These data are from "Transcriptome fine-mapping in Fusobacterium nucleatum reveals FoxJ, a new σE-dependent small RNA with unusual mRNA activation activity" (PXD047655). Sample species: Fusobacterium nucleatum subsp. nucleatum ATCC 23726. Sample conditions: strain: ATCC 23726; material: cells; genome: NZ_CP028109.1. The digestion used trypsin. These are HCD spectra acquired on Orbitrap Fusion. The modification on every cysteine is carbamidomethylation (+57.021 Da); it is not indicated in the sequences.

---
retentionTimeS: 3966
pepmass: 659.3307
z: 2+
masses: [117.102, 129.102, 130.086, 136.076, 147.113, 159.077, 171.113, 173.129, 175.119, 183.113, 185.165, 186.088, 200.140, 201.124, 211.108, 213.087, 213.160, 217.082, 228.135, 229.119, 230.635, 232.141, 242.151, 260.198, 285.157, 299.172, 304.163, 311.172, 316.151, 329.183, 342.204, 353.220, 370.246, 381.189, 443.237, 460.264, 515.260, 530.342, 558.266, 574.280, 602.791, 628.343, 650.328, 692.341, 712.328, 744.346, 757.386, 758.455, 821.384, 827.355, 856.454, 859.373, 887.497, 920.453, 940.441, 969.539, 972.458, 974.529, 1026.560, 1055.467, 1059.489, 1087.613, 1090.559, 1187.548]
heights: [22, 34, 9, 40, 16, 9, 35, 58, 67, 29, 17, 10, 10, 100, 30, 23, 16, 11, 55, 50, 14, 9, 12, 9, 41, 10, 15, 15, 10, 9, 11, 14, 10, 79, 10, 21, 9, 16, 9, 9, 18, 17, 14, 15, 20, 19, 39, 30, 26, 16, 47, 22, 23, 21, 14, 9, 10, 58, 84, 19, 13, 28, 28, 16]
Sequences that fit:
* LGASLDWDRER (confidence 0.99)
Modified residues: none
Share of listed intensity explained: 25%
Cleavages seen: 8 of 10
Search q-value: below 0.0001
From protein: Valine--tRNA ligase (valS, Q8RHK3)
Species: Fusobacterium nucleatum
Measured neutral mass: 1316.647 Da
Interpreted peaks: b2 (171.11) | y1 (175.12) | b3 (242.15) | y2 (304.16) | b4-H2O (311.17) | internal SLD (316.15) | b4 (329.18) | y5++ (381.19) | y3-NH3 (443.24) | y3 (460.26) | y4-NH3 (558.27) | y9++ (574.28) | y10++ (602.79) | prec-H2O++ (650.33) | y5-NH3 (744.35) | y6-NH3 (859.37) | y7-NH3 (972.46) | y8-NH3 (1059.49) | y10-NH3 (1187.55)
Another precursor seems to contribute: EVLSEVENLKR (2+), giving b2 (229.12) | b3 (342.20) | y4 (530.34) | y6 (758.46) | y7 (887.50) | y8 (974.53) | y9 (1087.61)